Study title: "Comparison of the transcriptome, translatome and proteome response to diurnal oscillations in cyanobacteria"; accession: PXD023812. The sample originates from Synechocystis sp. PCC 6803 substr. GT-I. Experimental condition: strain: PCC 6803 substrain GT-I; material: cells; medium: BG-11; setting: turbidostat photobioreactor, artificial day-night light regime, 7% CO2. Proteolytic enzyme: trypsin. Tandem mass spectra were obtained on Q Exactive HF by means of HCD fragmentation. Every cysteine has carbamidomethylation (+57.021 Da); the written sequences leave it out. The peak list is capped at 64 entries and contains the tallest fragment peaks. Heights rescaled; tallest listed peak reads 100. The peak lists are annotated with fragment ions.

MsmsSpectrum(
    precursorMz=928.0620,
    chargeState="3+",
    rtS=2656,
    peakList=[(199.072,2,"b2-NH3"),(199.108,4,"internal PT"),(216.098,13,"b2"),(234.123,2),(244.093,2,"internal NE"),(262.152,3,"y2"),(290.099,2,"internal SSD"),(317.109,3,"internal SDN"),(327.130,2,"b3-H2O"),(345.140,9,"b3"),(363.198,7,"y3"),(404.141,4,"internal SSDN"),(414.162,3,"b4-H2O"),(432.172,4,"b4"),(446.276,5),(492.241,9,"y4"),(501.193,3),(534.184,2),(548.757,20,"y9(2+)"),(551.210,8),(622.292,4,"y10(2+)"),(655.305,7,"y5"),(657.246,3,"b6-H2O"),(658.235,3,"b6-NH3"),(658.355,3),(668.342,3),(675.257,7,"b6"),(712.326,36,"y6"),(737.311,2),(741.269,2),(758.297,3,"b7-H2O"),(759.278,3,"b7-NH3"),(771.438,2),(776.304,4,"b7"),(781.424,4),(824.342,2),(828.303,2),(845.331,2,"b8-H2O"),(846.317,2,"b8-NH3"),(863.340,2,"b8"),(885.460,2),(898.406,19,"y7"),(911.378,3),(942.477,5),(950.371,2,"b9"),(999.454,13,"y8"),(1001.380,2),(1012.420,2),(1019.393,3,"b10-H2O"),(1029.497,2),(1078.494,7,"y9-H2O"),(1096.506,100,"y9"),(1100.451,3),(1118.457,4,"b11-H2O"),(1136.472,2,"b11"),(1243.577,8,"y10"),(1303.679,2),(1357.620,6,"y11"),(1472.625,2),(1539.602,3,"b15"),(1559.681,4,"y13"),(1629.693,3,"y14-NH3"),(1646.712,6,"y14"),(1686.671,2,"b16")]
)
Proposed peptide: SQESNETSSSVSSDNFPTWGYETSR
Conf.: 99%
PTMs: none
Molecular formula: C115H168N32O49
Calculated mass: 2781.1638 Da
Share of listed intensity explained: 84%
Protein match: Cell division protein SepF (sepF, P73376)
Residues: 159-183